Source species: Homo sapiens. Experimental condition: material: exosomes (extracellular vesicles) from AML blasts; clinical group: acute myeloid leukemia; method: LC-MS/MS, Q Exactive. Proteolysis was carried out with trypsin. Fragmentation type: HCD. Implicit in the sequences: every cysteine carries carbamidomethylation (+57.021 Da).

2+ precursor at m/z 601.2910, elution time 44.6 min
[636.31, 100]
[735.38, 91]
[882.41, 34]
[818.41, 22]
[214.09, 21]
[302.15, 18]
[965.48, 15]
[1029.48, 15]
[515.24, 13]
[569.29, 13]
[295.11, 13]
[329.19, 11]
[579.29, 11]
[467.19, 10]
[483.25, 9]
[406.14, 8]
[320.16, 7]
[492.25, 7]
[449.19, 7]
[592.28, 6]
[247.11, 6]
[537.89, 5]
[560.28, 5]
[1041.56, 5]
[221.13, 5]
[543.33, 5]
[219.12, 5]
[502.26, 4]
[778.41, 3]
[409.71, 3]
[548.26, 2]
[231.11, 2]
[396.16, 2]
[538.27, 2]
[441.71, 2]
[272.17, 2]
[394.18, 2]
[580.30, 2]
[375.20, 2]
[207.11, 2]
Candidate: ATFM[+15.9949]VGSYGPR (prob. 99%)
Modifications: oxidation on M4 | Error: +6.4 ppm | Explained intensity: 87% | Backbone bonds with an ion: 8 of 10 | Taxon: Homo sapiens | Stretches of unproven order: A1-T2, P10-R11
Fragment matches:
[636.31, 100] <y6>
[735.38, 91] <y7>
[882.41, 34] <y8>
[818.41, 22] <y8-CH4SO>
[214.09, 21] <unknown>
[302.15, 18] <b3-H2O>
[965.48, 15] <y9-CH4SO>
[1029.48, 15] <y9>
[515.24, 13] <y9^2>
[569.29, 13] <prec-CH4SO^2>
[295.11, 13] <internal FM[+15.9949]>
[329.19, 11] <y3>
[579.29, 11] <y5>
[467.19, 10] <b4>
[483.25, 9] <y9-CH4SO^2>
[406.14, 8] <unknown>
[320.16, 7] <b3>
[492.25, 7] <y4>
[449.19, 7] <b4-H2O>
[592.28, 6] <prec-H2O^2>
[247.11, 6] <internal M[+15.9949]V>
[537.89, 5] <unknown>
[560.28, 5] <unknown>
[1041.56, 5] <unknown>
[221.13, 5] <unknown>
[543.33, 5] <unknown>
[219.12, 5] <internal M[+15.9949]V-CO>
[502.26, 4] <b5-CH4SO>
[778.41, 3] <unknown>
[409.71, 3] <y8-CH4SO^2>
[548.26, 2] <b5-H2O>
[231.11, 2] <unknown>
[396.16, 2] <internal TFM[+15.9949]>
[538.27, 2] <unknown>
[441.71, 2] <y8^2>
[272.17, 2] <y2>
[394.18, 2] <internal FM[+15.9949]V>
[580.30, 2] <unknown>
[375.20, 2] <unknown>
[207.11, 2] <unknown>